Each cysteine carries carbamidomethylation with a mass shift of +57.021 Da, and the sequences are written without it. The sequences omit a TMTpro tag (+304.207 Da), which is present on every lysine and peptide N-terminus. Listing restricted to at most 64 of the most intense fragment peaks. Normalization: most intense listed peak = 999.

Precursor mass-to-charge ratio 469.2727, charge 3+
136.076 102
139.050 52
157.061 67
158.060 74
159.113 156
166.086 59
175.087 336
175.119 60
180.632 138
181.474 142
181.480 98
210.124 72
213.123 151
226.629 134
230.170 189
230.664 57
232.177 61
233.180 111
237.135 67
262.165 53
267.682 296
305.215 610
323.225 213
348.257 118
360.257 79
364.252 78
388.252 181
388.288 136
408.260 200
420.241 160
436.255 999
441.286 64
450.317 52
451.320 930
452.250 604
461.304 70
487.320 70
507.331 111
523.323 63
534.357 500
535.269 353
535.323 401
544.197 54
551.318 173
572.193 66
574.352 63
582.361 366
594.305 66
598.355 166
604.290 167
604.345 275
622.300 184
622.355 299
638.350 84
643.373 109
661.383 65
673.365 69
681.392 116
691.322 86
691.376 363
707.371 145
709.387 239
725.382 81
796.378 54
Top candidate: MVSSVM[Oxidation]K
Match confidence: 0.95
Elemental formula: C48[13C]14H110N10[15N]4O17S2 | Bonds covered: 6 of 6 | Neutral mass: 1404.796 Da | Order not shown by the fragments: none
Interpreted peaks: 451.32 -> y1; 598.36 -> y2; 436.26 -> b1; 535.32 -> b2; 622.36 -> b3; 709.39 -> b4; 534.36 -> y2-64; 604.35 -> b3-18; 691.38 -> b4-18; 408.26 -> a1; 507.33 -> a2; 681.39 -> a4; 305.22 -> whole tag

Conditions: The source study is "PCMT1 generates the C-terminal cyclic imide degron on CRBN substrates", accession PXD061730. Species in the dataset: Homo sapiens and Mus musculus. Sample details: run type: fraction series; material: hippocampus; tmt channels: wild type and Crbn knockout mice (4 each); fraction: 4. Proteins were proteolysed with trypsin. Measured on Orbitrap Eclipse (HCD).